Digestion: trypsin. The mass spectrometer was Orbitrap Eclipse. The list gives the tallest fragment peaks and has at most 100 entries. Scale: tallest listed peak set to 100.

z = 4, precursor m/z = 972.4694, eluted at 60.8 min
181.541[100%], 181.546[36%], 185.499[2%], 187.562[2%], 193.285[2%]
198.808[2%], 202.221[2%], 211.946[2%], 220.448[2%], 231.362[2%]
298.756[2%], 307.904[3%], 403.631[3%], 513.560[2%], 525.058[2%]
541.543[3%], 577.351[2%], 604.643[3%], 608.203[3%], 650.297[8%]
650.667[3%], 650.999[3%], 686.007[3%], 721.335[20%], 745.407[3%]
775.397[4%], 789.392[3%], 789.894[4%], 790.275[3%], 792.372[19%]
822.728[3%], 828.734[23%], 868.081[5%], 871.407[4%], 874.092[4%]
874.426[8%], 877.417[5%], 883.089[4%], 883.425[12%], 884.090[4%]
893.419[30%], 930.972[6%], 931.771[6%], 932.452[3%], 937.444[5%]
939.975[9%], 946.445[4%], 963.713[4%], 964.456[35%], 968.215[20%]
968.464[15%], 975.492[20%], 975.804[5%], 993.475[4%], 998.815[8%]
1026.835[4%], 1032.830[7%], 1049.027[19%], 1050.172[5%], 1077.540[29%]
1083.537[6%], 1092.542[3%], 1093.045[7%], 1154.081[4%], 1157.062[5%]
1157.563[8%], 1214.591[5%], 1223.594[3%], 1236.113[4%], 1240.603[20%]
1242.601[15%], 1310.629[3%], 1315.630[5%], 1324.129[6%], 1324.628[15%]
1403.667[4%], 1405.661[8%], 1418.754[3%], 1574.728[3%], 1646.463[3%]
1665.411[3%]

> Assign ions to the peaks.
650.297  y6
650.667  b19³⁺
650.999  b19³⁺ 13C
721.335  y7
789.392  b15²⁺
789.894  b15²⁺ 13C
792.372  y8
828.734  b24³⁺
874.426  b17-H2O²⁺
883.089  b25³⁺
883.425  b17²⁺
893.419  y9
930.972  b18-H2O²⁺
932.452  b8
937.444  b26³⁺
939.975  b18²⁺
946.445  y10-H2O
964.456  y10
968.215  parent-NH3⁴⁺
968.464  parent-NH3⁴⁺ 13C
975.492  b19²⁺
998.815  b28³⁺
1049.027  b20²⁺
1077.540  y11
1083.537  b21-H2O²⁺
1092.542  b21²⁺
1093.045  b21²⁺ 13C
1157.062  b22²⁺
1157.563  b22²⁺ 13C
1223.594  b11
1240.603  y12
1242.601  b24²⁺
1310.629  b12
1324.129  b25²⁺
1324.628  b25²⁺ 13C
1403.667  y13
1405.661  b26²⁺
1574.728  y15

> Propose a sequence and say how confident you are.
#1 ERTNVANFPGHSGPITSIAFSENGYYLATAADDSSVK (99%)